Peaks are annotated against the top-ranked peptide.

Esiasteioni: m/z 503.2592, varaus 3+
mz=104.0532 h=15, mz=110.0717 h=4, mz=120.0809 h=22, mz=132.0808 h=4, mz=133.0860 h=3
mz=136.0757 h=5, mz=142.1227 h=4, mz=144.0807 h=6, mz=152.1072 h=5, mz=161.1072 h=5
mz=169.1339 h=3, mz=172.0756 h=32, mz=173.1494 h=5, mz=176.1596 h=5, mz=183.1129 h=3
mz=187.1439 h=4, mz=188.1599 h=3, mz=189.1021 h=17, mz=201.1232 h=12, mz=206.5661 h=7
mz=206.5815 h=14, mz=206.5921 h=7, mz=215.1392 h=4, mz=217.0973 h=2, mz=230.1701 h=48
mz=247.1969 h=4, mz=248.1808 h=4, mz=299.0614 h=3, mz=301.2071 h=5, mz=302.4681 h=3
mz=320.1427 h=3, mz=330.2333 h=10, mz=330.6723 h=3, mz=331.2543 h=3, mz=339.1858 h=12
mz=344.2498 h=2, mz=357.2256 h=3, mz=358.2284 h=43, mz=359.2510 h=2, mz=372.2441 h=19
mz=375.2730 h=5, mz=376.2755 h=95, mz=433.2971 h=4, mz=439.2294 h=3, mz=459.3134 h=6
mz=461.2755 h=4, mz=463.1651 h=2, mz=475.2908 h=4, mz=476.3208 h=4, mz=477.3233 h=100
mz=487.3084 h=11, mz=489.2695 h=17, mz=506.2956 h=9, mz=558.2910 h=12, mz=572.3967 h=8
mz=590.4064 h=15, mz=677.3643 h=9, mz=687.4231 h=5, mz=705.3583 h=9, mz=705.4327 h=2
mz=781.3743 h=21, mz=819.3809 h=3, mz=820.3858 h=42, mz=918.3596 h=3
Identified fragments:
  376.2755 y1 +K[+229.1629]
  477.3233 y2 +T
  590.4064 y3 +L
  705.4327 y4 +D
  358.2284 b1 +[+229.1629]-Q
  489.2695 b2 +M
  918.3596 b5 +S[+79.9663]FD
  359.2510 y1-17
  459.3134 y2-18
  572.3967 y3-18
  687.4231 y4-18
  558.2910 b3-98
  705.3583 b4-98
  820.3858 b5-98
  330.2333 a1
  461.2755 a2
  187.1439 int LT-28
  215.1392 int LT
  104.0532 Imm-M
  120.0809 Imm-F
  230.1701 whole tag
Call: [+229.1629]-QMS[+79.9663]FDLTK[+229.1629]
Certainty: very high
Next best: none
Modifications: a TMT 6/10/11-plex tag on the N-terminus, phosphorylation on S3 and a TMT 6/10/11-plex tag on K8; Calculated monoisotopic mass: 1506.7559 Da; Precursor error: -0.1 ppm; Matched intensity: 62%; Bonds covered: 6 of 7; Protein: Kinase D-interacting substrate of 220 kDa (KIDINS220, Q9ULH0); Protein positions: 916-923; Taxon: Homo sapiens; Order not shown by the fragments: S3-F4

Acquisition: Sample source (organism): Homo sapiens. Recorded for this sample: strain: MCF-7; material: cells; mixed conditions: estrogen; estrogen plus rapamycin. Data acquired on Q Exactive.